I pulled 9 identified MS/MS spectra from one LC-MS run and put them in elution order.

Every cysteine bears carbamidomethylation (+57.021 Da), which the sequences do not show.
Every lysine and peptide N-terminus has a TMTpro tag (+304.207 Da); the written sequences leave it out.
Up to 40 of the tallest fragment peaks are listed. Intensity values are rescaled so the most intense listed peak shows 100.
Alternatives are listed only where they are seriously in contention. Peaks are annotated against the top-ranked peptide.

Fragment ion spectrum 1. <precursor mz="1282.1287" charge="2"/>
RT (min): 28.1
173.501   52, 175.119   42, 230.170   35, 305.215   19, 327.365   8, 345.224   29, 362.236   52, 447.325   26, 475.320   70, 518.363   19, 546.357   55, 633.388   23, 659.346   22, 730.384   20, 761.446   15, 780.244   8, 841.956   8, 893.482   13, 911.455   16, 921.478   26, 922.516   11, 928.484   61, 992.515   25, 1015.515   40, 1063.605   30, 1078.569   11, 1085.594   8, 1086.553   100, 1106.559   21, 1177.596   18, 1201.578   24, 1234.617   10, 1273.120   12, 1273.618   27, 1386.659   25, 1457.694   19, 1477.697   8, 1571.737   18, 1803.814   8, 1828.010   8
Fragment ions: 175.119 -> y1 +R | 345.224 -> y3 +AV | 659.346 -> y6 +GQE | 730.384 -> y7 +A | 928.484 -> y9 +PT | 1015.515 -> y10 +S | 1086.553 -> y11 +A | 1201.578 -> y12 +D | 1386.659 -> y14 +GQ | 1457.694 -> y15 +A | 1571.737 -> y16 +N | 362.236 -> b1 +G | 475.320 -> b2 +L | 546.357 -> b3 +A | 633.388 -> b4 +S | 761.446 -> b5 +Q | 921.478 -> b6 +C | 992.515 -> b7 +A | 1106.559 -> b8 +N | 1177.596 -> b9 +A | 1234.617 -> b10 +G | 1477.697 -> b12 +QD | 911.455 -> y9-NH3 | 447.325 -> a2 | 518.363 -> a3 | 893.482 -> a6 | 1078.569 -> a8 | 1273.120 -> precursor-H2O(2+) | 1273.618 -> precursor-NH3(2+) | 305.215 -> whole tag
Candidate sequences:
* GLASQCANAGQDASPTAGQEAVR (confidence 99%)
Calculated monoisotopic mass: 2562.2417 Da | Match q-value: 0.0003 | Measured neutral mass: 2562.243 Da | Order taken from the database: P15-T16, G18-E20, A21-V22

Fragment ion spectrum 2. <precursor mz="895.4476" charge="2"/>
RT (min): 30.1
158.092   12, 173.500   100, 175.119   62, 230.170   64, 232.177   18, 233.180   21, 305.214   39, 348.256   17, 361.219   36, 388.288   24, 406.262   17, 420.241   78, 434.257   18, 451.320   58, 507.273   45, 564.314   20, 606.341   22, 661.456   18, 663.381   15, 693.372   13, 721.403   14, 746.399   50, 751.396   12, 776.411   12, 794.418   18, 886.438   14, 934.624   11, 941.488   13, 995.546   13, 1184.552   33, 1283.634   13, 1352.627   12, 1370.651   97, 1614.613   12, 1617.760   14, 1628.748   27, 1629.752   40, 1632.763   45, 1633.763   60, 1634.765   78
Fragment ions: 175.119 -> y1 +R | 361.219 -> y3 +SV | 1184.552 -> y11 | 1370.651 -> y13 +SV | 420.241 -> b1 +D | 507.273 -> b2 +S | 606.341 -> b3 +V | 693.372 -> b4 +S | 794.418 -> b5 +T | 941.488 -> b6 +F | 158.092 -> y1-NH3 | 776.411 -> b5-H2O | 886.438 -> precursor-H2O(2+) | 305.214 -> whole tag
Candidate sequences:
* DSVSTFSGQSESVR (confidence 99%)
Calculated monoisotopic mass: 1788.8815 Da | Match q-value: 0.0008 | Measured neutral mass: 1788.881 Da | Order taken from the database: S7-E11, S12-V13

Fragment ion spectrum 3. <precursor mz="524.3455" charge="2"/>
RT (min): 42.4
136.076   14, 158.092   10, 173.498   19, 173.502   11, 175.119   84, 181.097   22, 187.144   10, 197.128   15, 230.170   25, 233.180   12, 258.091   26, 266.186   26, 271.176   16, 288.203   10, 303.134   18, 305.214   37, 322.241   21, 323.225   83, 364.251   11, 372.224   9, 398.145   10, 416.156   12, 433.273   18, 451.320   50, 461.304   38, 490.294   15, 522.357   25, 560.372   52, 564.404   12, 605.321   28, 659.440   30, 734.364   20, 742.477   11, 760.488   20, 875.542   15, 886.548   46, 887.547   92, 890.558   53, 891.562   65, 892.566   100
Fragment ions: 175.119 -> y1 +R | 288.203 -> y2 +L | 461.304 -> b2 +GV | 560.372 -> b3 +V | 659.440 -> b4 +V | 760.488 -> b5 +T | 158.092 -> y1-NH3 | 271.176 -> y2-NH3 | 372.224 -> y3-NH3 | 742.477 -> b5-H2O | 305.214 -> whole tag
Candidate sequences:
* GVVVTLR (confidence 99%)
Calculated monoisotopic mass: 1046.6773 Da | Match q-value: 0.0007 | Measured neutral mass: 1046.676 Da | Order taken from the database: G1-V2

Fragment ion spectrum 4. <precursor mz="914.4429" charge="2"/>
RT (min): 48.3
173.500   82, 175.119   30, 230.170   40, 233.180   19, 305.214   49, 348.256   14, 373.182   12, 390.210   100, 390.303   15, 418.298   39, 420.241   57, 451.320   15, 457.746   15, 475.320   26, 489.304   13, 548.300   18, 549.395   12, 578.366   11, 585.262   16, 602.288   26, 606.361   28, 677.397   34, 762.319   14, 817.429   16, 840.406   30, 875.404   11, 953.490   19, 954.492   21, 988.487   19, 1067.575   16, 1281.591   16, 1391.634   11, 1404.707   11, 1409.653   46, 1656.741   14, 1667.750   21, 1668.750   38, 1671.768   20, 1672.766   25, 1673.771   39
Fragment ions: 175.119 -> y1 +R | 390.210 -> y3 +NT | 602.288 -> y5 +PD | 762.319 -> y6 +C | 875.404 -> y7 +L | 988.487 -> y8 +L | 420.241 -> b1 +D | 548.300 -> b2 +Q | 840.406 -> b4 +YE | 953.490 -> b5 +L | 373.182 -> y3-NH3 | 585.262 -> y5-NH3 | 1391.634 -> y11-NH3 | 305.214 -> whole tag | 954.492 -> b5 13C
Candidate sequences:
* DQYELLCPDNTR (confidence 99%)
Calculated monoisotopic mass: 1826.8794 Da | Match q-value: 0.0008 | Measured neutral mass: 1826.871 Da | Order taken from the database: Y3-E4, P8-D9, N10-T11

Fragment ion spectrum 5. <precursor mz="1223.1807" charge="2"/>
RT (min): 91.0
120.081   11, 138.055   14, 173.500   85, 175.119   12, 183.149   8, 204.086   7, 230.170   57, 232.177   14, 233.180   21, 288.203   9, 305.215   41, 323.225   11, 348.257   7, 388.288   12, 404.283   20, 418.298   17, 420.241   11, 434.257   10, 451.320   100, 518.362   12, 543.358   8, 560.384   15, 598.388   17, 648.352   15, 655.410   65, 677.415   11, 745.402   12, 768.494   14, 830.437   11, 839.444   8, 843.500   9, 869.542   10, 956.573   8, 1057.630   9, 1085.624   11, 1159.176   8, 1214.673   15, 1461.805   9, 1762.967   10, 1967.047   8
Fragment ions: 451.320 -> y1 +K | 598.388 -> y2 +F | 655.410 -> y3 +G | 768.494 -> y4 +I | 869.542 -> y5 +T | 404.283 -> b1 +V | 560.384 -> b2 +R | 843.500 -> b5 +PGE | 1085.624 -> b7 +LE | 745.402 -> b10(2+) +QFE | 839.444 -> b12(2+) +ST | 543.358 -> b2-NH3 | 830.437 -> b12-H2O(2+) | 1057.630 -> a7 | 1214.673 -> precursor-NH3(2+) | 120.081 -> imm(F) | 305.215 -> whole tag
Candidate sequences:
* VRPGELEQFESTIGFK (confidence 99%)
Calculated monoisotopic mass: 2444.3561 Da | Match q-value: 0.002 | Measured neutral mass: 2444.347 Da | Order taken from the database: P3-E5, L6-E7, Q8-E10

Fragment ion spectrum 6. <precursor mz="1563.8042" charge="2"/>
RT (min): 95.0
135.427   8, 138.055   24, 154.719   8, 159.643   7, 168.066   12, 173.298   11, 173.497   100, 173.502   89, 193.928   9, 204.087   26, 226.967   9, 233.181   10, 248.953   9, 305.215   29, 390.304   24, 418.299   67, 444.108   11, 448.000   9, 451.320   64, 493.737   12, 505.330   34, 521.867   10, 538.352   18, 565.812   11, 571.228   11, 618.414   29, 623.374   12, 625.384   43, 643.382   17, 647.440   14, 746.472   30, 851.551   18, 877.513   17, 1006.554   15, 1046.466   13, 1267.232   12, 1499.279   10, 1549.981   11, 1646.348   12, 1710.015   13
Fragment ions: 451.320 -> y1 +K | 538.352 -> y2 +S | 625.384 -> y3 +S | 851.551 -> y5 +LL | 418.299 -> b1 +I | 505.330 -> b2 +S | 618.414 -> b3 +L | 746.472 -> b4 +Q | 877.513 -> b5 +M | 1006.554 -> b6 +E | 390.304 -> a1 | 305.215 -> whole tag
Candidate sequences:
* ISLQMEEFNTAIYSNDDLLSSK (confidence 90%)
Calculated monoisotopic mass: 3125.6088 Da | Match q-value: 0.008 | Measured neutral mass: 3125.594 Da | Order taken from the database: E7-D17

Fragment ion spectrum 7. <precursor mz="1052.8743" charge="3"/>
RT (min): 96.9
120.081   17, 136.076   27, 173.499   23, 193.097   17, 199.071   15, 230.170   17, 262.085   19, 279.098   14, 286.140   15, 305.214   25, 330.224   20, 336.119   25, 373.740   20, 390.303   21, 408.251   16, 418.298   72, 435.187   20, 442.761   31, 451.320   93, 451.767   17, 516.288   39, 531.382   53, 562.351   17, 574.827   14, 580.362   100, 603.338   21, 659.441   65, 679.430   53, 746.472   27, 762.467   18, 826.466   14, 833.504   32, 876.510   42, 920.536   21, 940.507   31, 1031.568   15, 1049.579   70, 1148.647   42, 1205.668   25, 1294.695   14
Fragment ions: 451.320 -> y1 +K | 580.362 -> y2 +E | 679.430 -> y3 +V | 826.466 -> y4 +M(ox) | 940.507 -> y5 +N | 418.298 -> b1 +I | 531.382 -> b2 +L | 659.441 -> b3 +Q | 746.472 -> b4 +S | 833.504 -> b5 +S | 920.536 -> b6 +S | 1049.579 -> b7 +E | 1148.647 -> b8 +V | 1205.668 -> b9 +G | 562.351 -> y2-H2O | 762.467 -> y4-CH4SO | 876.510 -> y5-CH4SO | 1294.695 -> y9-CH4SO | 1031.568 -> b7-H2O | 390.303 -> a1 | 262.085 -> int. NM(ox) | 279.098 -> int. YD | 286.140 -> int. EVG | 336.119 -> int. GYD | 435.187 -> int. VGYD | 120.081 -> imm(F) | 136.076 -> imm(Y) | 305.214 -> whole tag
Candidate sequences:
* ILQSSSEVGYDAMLGDFVNM(ox)VEK (confidence 99%)
Calculated monoisotopic mass: 3155.6016 Da | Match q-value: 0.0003 | Measured neutral mass: 3155.601 Da | Order taken from the database: Y10-V18

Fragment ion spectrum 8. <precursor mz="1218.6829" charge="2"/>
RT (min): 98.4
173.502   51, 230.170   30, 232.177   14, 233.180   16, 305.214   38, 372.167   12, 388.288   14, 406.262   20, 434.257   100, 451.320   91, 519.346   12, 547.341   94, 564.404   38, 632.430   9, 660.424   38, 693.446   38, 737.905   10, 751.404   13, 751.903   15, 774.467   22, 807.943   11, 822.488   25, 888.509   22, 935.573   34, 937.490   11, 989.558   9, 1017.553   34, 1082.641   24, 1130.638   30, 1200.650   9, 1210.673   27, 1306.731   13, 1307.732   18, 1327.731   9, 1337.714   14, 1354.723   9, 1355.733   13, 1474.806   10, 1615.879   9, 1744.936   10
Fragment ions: 451.320 -> y1 +K | 564.404 -> y2 +I | 693.446 -> y3 +E | 822.488 -> y4 +E | 935.573 -> y5 +L | 1082.641 -> y6 +F | 1306.731 -> y8 +SH | 434.257 -> b1 +E | 547.341 -> b2 +L | 660.424 -> b3 +I | 774.467 -> b4 +N | 888.509 -> b5 +N | 1017.553 -> b6 +E | 1130.638 -> b7 +L | 1354.723 -> b9 +SH | 751.404 -> b10(2+) +F | 807.943 -> b11(2+) +L | 1200.650 -> b8-NH3 | 406.262 -> a1 | 519.346 -> a2 | 632.430 -> a3 | 989.558 -> a6 | 372.167 -> int. SHF | 305.214 -> whole tag | 751.903 -> b10(2+) 13C | 1307.732 -> y8 13C | 1355.733 -> b9 13C
Candidate sequences:
* ELINNELSHFLEEIK (confidence 99%)
Calculated monoisotopic mass: 2435.3557 Da | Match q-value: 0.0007 | Measured neutral mass: 2435.351 Da | Order taken from the database: S8-H9

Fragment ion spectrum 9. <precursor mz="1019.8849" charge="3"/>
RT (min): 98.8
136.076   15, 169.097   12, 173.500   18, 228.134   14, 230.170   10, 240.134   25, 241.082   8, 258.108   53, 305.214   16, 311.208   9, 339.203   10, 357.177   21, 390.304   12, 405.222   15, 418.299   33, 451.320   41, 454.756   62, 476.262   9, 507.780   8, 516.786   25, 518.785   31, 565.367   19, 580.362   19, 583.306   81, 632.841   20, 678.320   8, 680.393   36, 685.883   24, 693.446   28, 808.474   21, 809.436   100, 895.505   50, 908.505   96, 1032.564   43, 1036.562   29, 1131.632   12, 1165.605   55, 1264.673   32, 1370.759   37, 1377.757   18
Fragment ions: 451.320 -> y1 +K | 580.362 -> y2 +E | 693.446 -> y3 +L | 808.474 -> y4 +D | 895.505 -> y5 +S | 1032.564 -> y6 +H | 516.786 -> y6(2+) | 1131.632 -> y7 +V | 1370.759 -> y10 +PAA | 685.883 -> y10(2+) | 418.299 -> b1 +L | 565.367 -> b2 +F | 680.393 -> b3 +D | 809.436 -> b4 +E | 908.505 -> b5 +V | 1036.562 -> b6 +Q | 1165.605 -> b7 +E | 1264.673 -> b8 +V | 1377.757 -> b9 +I | 507.780 -> y6-H2O(2+) | 390.304 -> a1 | 169.097 -> int. PA | 228.134 -> int. VQ | 240.134 -> int. PAA | 258.108 -> int. QE | 339.203 -> int. PAAV | 357.177 -> int. EVQ | 476.262 -> int. PAAVH | 136.076 -> imm(Y) | 305.214 -> whole tag
Candidate sequences:
* LFDEVQEVIYFPAAVHSDLEK (confidence 99%)
Calculated monoisotopic mass: 3056.6356 Da | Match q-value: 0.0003 | Measured neutral mass: 3056.633 Da | Order taken from the database: Y10-F11, P12-A14

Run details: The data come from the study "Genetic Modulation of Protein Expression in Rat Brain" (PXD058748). The specimen is from Rattus norvegicus. The sample: material: whole brain. The enzyme used for digestion was trypsin. Instrument: Orbitrap Fusion; fragmentation: HCD.